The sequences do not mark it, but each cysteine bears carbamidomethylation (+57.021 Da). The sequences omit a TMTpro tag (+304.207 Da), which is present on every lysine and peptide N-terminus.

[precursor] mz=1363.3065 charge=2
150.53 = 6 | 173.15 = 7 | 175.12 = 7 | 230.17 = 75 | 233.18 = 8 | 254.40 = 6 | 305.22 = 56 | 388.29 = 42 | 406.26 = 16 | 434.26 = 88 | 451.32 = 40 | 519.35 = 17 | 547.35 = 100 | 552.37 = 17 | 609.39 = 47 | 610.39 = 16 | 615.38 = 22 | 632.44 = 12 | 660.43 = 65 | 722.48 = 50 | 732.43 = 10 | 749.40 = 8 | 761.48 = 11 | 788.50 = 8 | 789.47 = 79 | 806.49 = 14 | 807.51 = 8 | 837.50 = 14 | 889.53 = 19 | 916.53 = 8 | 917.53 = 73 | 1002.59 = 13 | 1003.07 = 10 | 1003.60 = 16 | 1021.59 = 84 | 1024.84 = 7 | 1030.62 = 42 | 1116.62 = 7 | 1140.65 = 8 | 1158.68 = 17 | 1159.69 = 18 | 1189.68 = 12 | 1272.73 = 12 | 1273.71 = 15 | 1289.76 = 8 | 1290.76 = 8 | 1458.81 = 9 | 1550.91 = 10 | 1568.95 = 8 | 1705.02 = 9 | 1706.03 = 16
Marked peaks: y1 451.32, y2 552.37, y3 609.39, y4 722.48, y5 837.50, y7 1021.59, b1 434.26, b2 547.35, b3 660.43, b4 789.47, b5 917.53, b6 1030.62, b7 1158.68, b8 1272.73, b9 1705.02, y9-NH3 1550.91, b7-H2O 1140.65, a1 406.26, a2 519.35, a3 632.44, a4 761.48, a5 889.53, KPSD internal 732.43, LQNK internal 788.50, intact tag 305.22, b7 isotope 1159.69, b9 isotope 1706.03
Top hit: ELIEQLQNKPSDLGTK
Estimated probability: 99%
Other possibilities: n/a
Formula: C102[13C]21H208N24[15N]6O37 | Calculated mass: 2724.5843 Da | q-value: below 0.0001 | From protein: Stress-induced-phosphoprotein 1 (Stip1, Q60864) | Protein positions: 154-169 | Protein's organism: Mus musculus | Precursor neutral mass: 2724.598 Da | Residues the ladder does not order: P10-S11

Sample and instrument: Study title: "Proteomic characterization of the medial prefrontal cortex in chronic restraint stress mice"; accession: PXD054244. Species of origin: Mus musculus. Experimental condition: material: medial prefrontal cortex. The proteins had been digested by trypsin. Tandem mass spectra were obtained on Orbitrap Fusion Lumos.